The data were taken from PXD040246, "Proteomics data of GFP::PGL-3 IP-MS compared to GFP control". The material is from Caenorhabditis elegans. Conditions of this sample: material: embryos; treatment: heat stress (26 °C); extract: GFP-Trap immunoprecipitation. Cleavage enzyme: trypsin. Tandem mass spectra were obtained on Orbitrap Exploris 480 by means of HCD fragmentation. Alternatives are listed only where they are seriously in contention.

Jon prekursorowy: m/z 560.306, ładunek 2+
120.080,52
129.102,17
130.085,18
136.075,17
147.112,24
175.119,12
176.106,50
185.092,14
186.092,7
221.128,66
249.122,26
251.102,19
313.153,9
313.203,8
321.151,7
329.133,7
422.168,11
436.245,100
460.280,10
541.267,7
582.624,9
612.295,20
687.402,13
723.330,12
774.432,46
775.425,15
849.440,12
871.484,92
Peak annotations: 436.245 (y8++), 871.484 (y8+), 221.128 (a2+), 120.080 (imm(F)), 774.432 (y7+), 249.122 (b2+), 147.112 (y1+), 612.295 (internal PSQVEA), 130.085 (y1-NH3+), 129.102 (y1-H2O+), 185.092 (internal PS), 687.402 (y6+)
Candidate sequences:
#1 FTPSQVEAIK	0.99
Mods: none
Intensity explained: 70%
Cleavages seen: 4 of 9
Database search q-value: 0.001
Source protein: Intron-binding protein aquarius (emb-4, Q9U1Q7)
Species: Caenorhabditis elegans